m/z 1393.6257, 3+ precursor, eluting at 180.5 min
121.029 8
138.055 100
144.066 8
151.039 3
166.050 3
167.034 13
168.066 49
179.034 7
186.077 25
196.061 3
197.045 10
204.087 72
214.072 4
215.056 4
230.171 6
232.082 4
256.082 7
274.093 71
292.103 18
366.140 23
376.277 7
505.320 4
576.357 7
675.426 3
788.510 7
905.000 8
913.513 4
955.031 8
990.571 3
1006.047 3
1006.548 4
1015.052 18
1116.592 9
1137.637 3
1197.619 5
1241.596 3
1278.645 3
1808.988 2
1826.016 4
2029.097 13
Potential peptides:
1. (tmt)-N(HexNAc4Hex5Fuc1NeuAc2)MTLFSDLVAEK(tmt) via the M+2 peak (0.90)
Mods: a TMT 6/10/11-plex tag on the N-terminus, an N-glycan of composition HexNAc4Hex5Fuc1NeuAc2 on N1 and a TMT 6/10/11-plex tag on K12 | Formula: C166[13C]8H284N22[15N]2O89S | Matched intensity: 83% | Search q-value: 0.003 | Source protein: Collagen alpha-2(VI) chain (COL6A2, P12110) | Protein positions: 785-796 | Protein's organism: Homo sapiens | Observed mass: 4177.855 Da (M+2 peak)
Assigned peaks:
121.029 8 none
138.055 100 HexNAc fragment
144.066 8 HexNAc fragment
151.039 3 none
166.050 3 none
167.034 13 none
168.066 49 HexNAc-2H2O
179.034 7 none
186.077 25 HexNAc-H2O
196.061 3 none
197.045 10 none
204.087 72 HexNAc
214.072 4 none
215.056 4 none
230.171 6 intact tag
232.082 4 none
256.082 7 none
274.093 71 NeuAc-H2O
292.103 18 NeuAc
366.140 23 HexHexNAc
376.277 7 y1+
505.320 4 y2+
576.357 7 y3+
675.426 3 y4+
788.510 7 y5+
905.000 8 none
913.513 4 Y0++
955.031 8 none
990.571 3 y7+
1006.047 3 none
1006.548 4 none
1015.052 18 Y1++
1116.592 9 Y2++
1137.637 3 y8+
1197.619 5 Y3++
1241.596 3 none
1278.645 3 Y4++
1808.988 2 none
1826.016 4 Y0+
2029.097 13 Y1+

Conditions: This sample is of Homo sapiens origin. The sample: material: lung tissue; clinical group: never-smoker lung adenocarcinoma without EGFR or ALK alteration; extract: tryptic peptides, high-pH reversed-phase fraction, global proteome; fraction: 17. Protease for the digest: trypsin. MS/MS on Q Exactive, fragmentation by HCD.